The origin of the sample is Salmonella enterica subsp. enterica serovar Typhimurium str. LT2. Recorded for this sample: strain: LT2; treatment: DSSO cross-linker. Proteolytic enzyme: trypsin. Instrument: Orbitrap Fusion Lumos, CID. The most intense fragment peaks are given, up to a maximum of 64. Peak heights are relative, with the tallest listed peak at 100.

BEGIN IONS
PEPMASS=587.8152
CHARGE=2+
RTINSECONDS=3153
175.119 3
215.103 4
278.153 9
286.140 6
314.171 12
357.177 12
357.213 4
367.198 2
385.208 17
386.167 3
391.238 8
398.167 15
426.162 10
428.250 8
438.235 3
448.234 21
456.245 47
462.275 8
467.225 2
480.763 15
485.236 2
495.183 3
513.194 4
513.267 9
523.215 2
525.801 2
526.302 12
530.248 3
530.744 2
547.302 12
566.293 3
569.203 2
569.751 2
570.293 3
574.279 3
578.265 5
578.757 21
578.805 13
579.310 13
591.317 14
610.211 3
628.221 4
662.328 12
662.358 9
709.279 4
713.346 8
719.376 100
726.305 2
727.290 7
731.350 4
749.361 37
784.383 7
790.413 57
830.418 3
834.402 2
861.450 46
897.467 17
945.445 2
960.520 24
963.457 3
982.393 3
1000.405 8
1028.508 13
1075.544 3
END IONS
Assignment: VDVAAGAEAIMK
Posterior probability: 0.99
Not ruled out: none in contention
Chemical formula: C50H87N13O17S
Mass error: +8.1 ppm
Intensity explained: 68%
Bond coverage: 11 of 11
Observed mass: 1173.616 Da
Residues the ladder does not order: none
Assigned peaks: 215.103 -> b2, 278.153 -> y2, 286.140 -> int DVA, 314.171 -> b3, 357.177 -> int DVAA, 357.213 -> a4, 367.198 -> b4-H2O, 385.208 -> b4, 391.238 -> y3, 428.250 -> a5, 438.235 -> b5-H2O, 456.245 -> b5, 462.275 -> y4, 480.763 -> y10++, 513.267 -> b6, 566.293 -> b7-H2O, 578.805 -> precursor-H2O++, 579.310 -> precursor-H2O++ M+1, 591.317 -> y5, 662.358 -> y6, 713.346 -> b8, 719.376 -> y7, 784.383 -> b9, 790.413 -> y8, 861.450 -> y9, 897.467 -> b10, 960.520 -> y10, 1028.508 -> b11, 1075.544 -> y11